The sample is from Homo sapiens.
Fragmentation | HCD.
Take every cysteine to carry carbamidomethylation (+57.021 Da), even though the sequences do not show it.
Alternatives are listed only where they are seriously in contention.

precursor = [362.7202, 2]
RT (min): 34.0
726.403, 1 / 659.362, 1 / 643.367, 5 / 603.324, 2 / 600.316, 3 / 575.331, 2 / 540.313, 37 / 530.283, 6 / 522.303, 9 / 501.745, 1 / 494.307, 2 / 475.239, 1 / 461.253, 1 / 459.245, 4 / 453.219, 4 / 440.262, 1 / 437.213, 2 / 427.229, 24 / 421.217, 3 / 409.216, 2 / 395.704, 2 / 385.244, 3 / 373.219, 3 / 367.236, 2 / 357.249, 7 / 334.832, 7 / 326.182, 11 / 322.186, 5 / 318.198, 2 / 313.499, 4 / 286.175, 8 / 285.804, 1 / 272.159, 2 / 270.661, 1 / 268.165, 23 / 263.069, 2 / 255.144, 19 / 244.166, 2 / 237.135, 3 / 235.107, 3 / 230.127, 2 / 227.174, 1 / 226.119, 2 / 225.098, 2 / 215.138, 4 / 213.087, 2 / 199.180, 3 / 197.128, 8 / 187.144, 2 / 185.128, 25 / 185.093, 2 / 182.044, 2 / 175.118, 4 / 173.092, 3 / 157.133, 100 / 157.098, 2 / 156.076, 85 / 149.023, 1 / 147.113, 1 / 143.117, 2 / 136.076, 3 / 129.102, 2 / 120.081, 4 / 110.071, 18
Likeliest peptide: AILTAVH, very strong
Mods: none; Elemental formula: C33H57N9O9; Monoisotopic mass: 723.4279 Da; Precursor mass error: -2.9 ppm; Matched intensity: 78%; Backbone bonds with an ion: 5 of 6; Measured neutral mass: 723.426 Da; Stretches of unproven order: A1-I2
What each peak is:
726.403, 1 <?> / 659.362, 1 <?> / 643.367, 5 <?> / 603.324, 2 <?> / 600.316, 3 <?> / 575.331, 2 <?> / 540.313, 37 <y5> / 530.283, 6 <?> / 522.303, 9 <y5-H2O> / 501.745, 1 <?> / 494.307, 2 <?> / 475.239, 1 <?> / 461.253, 1 <?> / 459.245, 4 <?> / 453.219, 4 <?> / 440.262, 1 <?> / 437.213, 2 <?> / 427.229, 24 <y4> / 421.217, 3 <?> / 409.216, 2 <y4-H2O> / 395.704, 2 <?> / 385.244, 3 <int. LTAV> / 373.219, 3 <?> / 367.236, 2 <?> / 357.249, 7 <?> / 334.832, 7 <?> / 326.182, 11 <y3> / 322.186, 5 <?> / 318.198, 2 <y6-H2O^2+> / 313.499, 4 <?> / 286.175, 8 <int. LTA> / 285.804, 1 <?> / 272.159, 2 <int. TAV> / 270.661, 1 <y5^2+> / 268.165, 23 <int. LTA-H2O> / 263.069, 2 <?> / 255.144, 19 <y2> / 244.166, 2 <?> / 237.135, 3 <y2-H2O> / 235.107, 3 <?> / 230.127, 2 <?> / 227.174, 1 <int. IL> / 226.119, 2 <?> / 225.098, 2 <?> / 215.138, 4 <int. LT> / 213.087, 2 <?> / 199.180, 3 <int. IL-CO> / 197.128, 8 <int. LT-H2O> / 187.144, 2 <int. LT-CO> / 185.128, 25 <b2> / 185.093, 2 <?> / 182.044, 2 <?> / 175.118, 4 <?> / 173.092, 3 <int. TA> / 157.133, 100 <a2> / 157.098, 2 <?> / 156.076, 85 <y1> / 149.023, 1 <?> / 147.113, 1 <?> / 143.117, 2 <?> / 136.076, 3 <?> / 129.102, 2 <?> / 120.081, 4 <?> / 110.071, 18 <imm(H)>